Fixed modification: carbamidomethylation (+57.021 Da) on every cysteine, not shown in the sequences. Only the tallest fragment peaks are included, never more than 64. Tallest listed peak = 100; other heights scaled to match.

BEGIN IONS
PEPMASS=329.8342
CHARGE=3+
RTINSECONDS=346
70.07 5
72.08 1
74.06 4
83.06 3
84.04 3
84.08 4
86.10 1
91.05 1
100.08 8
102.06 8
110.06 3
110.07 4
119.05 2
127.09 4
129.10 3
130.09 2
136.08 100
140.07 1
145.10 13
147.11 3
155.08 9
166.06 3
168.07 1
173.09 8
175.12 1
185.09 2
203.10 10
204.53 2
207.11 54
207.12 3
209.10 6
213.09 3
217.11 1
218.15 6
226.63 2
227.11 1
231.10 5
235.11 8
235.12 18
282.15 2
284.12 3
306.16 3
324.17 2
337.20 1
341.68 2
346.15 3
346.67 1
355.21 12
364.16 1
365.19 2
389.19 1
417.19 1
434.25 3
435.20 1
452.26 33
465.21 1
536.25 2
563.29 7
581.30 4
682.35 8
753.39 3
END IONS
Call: AYATEPHAK
Est. probability: 99%
Elemental formula: C44H66N12O14; Calculated monoisotopic mass: 986.4821 Da; Bond coverage: 8 of 8; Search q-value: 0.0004; Protein match: Troponin I, cardiac muscle (Tnni3, P48787); Taxon: Mus musculus; Order not shown by the fragments: none
Matched peaks: P immonium = 70.07, y1++ = 74.06, E-H2O immonium = 84.04, K-NH3 immonium = 84.08, E immonium = 102.06, H immonium = 110.07, y1-H2O = 129.10, y1-NH3 = 130.09, Y immonium = 136.08, int AT-CO = 145.10, y1 = 147.11, int AT-H2O = 155.08, int AT = 173.09, int TE-CO = 203.10, a2 = 207.11, int PH-CO = 207.12, int HA = 209.10, int TE-H2O = 213.09, y2 = 218.15, y4++ = 226.63, int TE = 231.10, b2 = 235.11, int PH = 235.12, y5-H2O++ = 282.15, y8+++ = 306.16, y3-H2O = 337.20, y6++ = 341.68, int EPH-H2O = 346.15, y3 = 355.21, int EPH = 364.16, y4-H2O = 434.25, int EPHA = 435.20, y4 = 452.26, int TEPH = 465.21, y5-H2O = 563.29, y5 = 581.30, y6 = 682.35, y7 = 753.39

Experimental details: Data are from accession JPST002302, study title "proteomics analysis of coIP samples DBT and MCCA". This sample is of Mus musculus origin. Recorded for this sample: genotype: wild type; treatment: IgG control pull-down. Protease for the digest: trypsin. Mass spectrometer: Q Exactive. Fragmentation method: HCD.